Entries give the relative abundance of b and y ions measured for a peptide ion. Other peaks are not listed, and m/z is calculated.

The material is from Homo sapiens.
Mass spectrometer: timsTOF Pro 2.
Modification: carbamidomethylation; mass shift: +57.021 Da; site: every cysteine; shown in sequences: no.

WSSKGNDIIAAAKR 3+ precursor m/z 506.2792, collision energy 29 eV
303.214 337 y2
315.208 330 y6 2+
371.750 290 y7 2+
374.251 262 y3
388.172 740 b7 2+
444.714 319 b8 2+
445.288 390 y4
489.246 255 b4
501.256 379 b9 2+
514.796 280 y10 2+
516.325 999 y5
546.267 223 b5
578.844 216 y11 2+
622.359 174 y12 2+
629.409 290 y6
660.310 241 b6
665.875 404 y13 2+
742.493 691 y7
775.337 627 b7
857.520 181 y8
888.421 188 b8
971.563 138 y9
1001.505 198 b9
1028.585 213 y10
1072.542 174 b10

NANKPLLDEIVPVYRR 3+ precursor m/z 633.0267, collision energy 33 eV
345.706 314 y5 2+
395.240 339 y6 2+
451.782 222 y7 2+
494.283 191 y3
516.303 254 y8 2+
573.817 198 y9 2+
604.338 406 b11 2+
630.359 484 y10 2+
686.901 198 y11 2+
690.405 109 y5
735.427 999 y12 2+
751.446 194 b7
789.473 282 y6
799.475 597 y13 2+
856.496 614 y14 2+
861.981 32 b15 2+
866.473 215 b8
892.015 498 y15 2+
902.557 212 y7
995.516 194 b9
1108.600 219 b10
1146.627 230 y9

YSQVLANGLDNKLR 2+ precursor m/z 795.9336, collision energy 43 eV
251.103 462 b2
288.203 475 y2
379.161 376 b3
416.298 432 y3
478.230 481 b4
530.341 999 y4
591.314 549 b5
645.368 358 y5
662.351 413 b6
758.452 617 y6
776.394 240 b7
815.473 500 y7
929.516 358 y8
1000.553 426 y9
1113.637 542 y10
1212.706 222 y11
1340.765 271 y12

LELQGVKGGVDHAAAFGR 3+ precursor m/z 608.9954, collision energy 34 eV
243.134 573 b2
365.193 465 y7 2+
379.209 284 y3
413.245 182 b8 2+
450.246 539 y4
500.752 738 y10 2+
521.283 477 y5
529.262 568 y11 2+
592.320 556 y6
593.310 641 y12 2+
652.852 851 b13 2+
671.355 999 y14 2+
688.370 539 b14 2+
729.379 380 y7
735.384 579 y15 2+
791.926 449 y16 2+
844.406 443 y8
856.447 409 y17 2+
943.474 125 y9
981.573 125 b10
1000.496 170 y10
1057.517 715 y11
1096.600 420 b11
1185.612 426 y12

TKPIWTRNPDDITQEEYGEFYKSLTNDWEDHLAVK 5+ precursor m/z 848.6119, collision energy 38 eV
230.150 374 b2
430.302 304 y4
499.259 357 y8 2+
556.772 999 y9 2+
567.361 238 y5
605.322 308 b10 2+
662.836 409 b11 2+
682.388 224 y6
719.378 233 b12 2+
769.902 489 b13 2+
811.431 246 y7
828.423 678 y14 2+
898.452 269 b15 2+
909.955 246 y15 2+
962.974 343 b16 2+
983.489 436 y16 2+
997.510 119 y8
1048.010 357 y17 2+
1076.521 269 y18 2+
1112.537 396 y9
1137.537 374 b19 2+
1158.053 352 y19 2+
1209.637 251 b10
1222.574 185 y20 2+
1287.095 409 y21 2+
1327.628 308 y11
1351.125 286 y22 2+
1401.648 383 y23 2+

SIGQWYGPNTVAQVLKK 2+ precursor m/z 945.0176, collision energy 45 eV
615.419 709 y5
686.456 709 y6
792.367 304 b7
1000.615 999 y9
1154.689 579 y11

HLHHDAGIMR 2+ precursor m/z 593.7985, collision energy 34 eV
251.150 968 b2
476.265 999 y4
547.302 603 y5
711.332 562 b6
799.388 343 y7
936.447 895 y8

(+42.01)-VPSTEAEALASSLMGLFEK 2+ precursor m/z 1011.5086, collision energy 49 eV
593.329 321 y5
756.341 41 b7
827.378 376 b8
1011.499 999 b10
1011.518 742 y9
1486.709 325 b15

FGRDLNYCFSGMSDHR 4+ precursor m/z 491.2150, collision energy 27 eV
312.178 383 y2
351.653 489 y6 2+
427.205 602 y3
476.225 617 b4
514.237 999 y4
548.719 800 y9 2+
589.309 786 b5
645.277 418 y5
702.299 609 y6
703.352 496 b6
789.331 638 y7
866.416 609 b7
936.399 588 y8
1026.446 432 b8
1096.430 78 y9

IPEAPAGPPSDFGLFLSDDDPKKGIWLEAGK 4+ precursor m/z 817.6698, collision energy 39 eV
275.171 318 y3
340.187 424 b3
411.224 500 b4
508.277 257 b5
613.866 818 y11 2+
636.335 439 b7
703.377 628 y6
728.893 795 y13 2+
733.388 242 b8
786.407 666 y14 2+
829.923 681 y15 2+
830.441 908 b9
873.483 235 y8
886.465 545 y16 2+
917.473 250 b10
959.999 999 y17 2+
1001.578 530 y9
1016.541 333 y18 2+
1032.500 795 b11
1045.052 568 y19 2+
1118.586 325 y20 2+
1176.099 628 y21 2+
1179.568 257 b12
1219.616 620 y22 2+
1226.726 356 y11
1236.589 500 b13
1268.142 401 y23 2+
1349.674 83 b14

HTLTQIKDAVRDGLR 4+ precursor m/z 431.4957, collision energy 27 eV
239.114 644 b2
393.733 888 y7 2+
451.246 999 y8 2+
515.294 833 y9 2+
571.836 699 y10 2+
581.304 710 b5
635.865 833 y11 2+
686.389 921 y12 2+
694.388 744 b6
715.421 588 y6

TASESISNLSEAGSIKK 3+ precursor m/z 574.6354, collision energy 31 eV
275.208 691 y2
302.195 421 y6 2+
388.292 323 y3
475.324 165 y4
532.345 518 y5
567.312 743 y11 2+
603.382 503 y6
623.854 443 y12 2+
667.370 999 y13 2+
676.315 390 b7
731.891 917 y14 2+
732.425 481 y7
775.407 706 y15 2+
790.358 608 b8
810.926 894 y16 2+
819.457 894 y8
932.541 383 y9
990.474 481 b10
1046.584 533 y10
1133.616 639 y11
1246.700 481 y12
1333.732 406 y13

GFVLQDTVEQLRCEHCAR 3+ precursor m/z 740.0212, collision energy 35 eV
205.097 408 b2
304.166 296 b3
417.250 136 b4
543.246 362 y4
545.308 368 b5
551.256 305 y8 2+
615.285 305 y9 2+
660.335 106 b6
679.806 281 y10 2+
729.340 247 y11 2+
779.864 229 y12 2+
832.319 250 y6
837.378 483 y13 2+
838.409 157 b14 2+
860.451 133 b8
901.407 999 y14 2+
957.949 519 y15 2+
988.420 190 y7
1007.483 247 y16 2+
1358.605 66 y10

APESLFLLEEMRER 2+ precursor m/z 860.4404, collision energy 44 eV
385.172 999 b4
498.256 930 b5
591.303 472 y4
871.492 500 b8
962.472 999 y7
1075.556 333 y8
1222.625 527 y9